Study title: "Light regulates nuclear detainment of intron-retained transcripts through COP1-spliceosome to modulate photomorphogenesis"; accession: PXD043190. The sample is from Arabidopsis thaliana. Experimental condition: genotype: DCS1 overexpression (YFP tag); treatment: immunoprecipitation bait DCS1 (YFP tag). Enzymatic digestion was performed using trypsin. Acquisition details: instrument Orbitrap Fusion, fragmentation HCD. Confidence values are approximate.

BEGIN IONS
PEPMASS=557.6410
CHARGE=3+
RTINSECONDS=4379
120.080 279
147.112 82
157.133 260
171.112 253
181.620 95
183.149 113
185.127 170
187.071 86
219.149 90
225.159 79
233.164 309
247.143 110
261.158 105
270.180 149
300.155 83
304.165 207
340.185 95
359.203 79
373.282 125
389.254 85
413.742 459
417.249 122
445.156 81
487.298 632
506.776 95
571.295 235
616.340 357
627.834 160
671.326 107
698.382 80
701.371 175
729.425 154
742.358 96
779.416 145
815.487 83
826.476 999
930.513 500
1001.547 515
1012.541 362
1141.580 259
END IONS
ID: IGVFIEGEPIEPSRK
P(correct): 99%
Close rivals: none
Modifications: none
Formula: C76H123N19O23
Theoretical neutral mass: 1669.9039 Da
Precursor error: -1.6 ppm
Cleavages seen: 11 of 14
Neutral mass: 1669.901 Da
Residues the ladder does not order: G7-E8, P12-R14
Explained peaks:
- y1, 147.112
- y4, 487.298
- y5, 616.340
- y6, 729.425
- y7, 826.476
- y7(2+), 413.742
- y9, 1012.541
- y9(2+), 506.776
- y10, 1141.580
- y10(2+), 571.295
- y11(2+), 627.834
- y12(2+), 701.371
- y14(2+), 779.416
- b2, 171.112
- b3, 270.180
- b4, 417.249
- b7-18, 698.382
- a4, 389.254
- int(EG), 187.071
- int(VF-28), 219.149
- int(FI-28), 233.164
- int(VF), 247.143
- int(FI), 261.158
- int(GVF), 304.165
- int(EPI), 340.185
- imm(F), 120.080
Looks chimeric with: IADDDVILIK [z=2] - b2 185.127, b3 300.155, y3 373.282, b7 742.358, y7 815.487, y8 930.513, y9 1001.547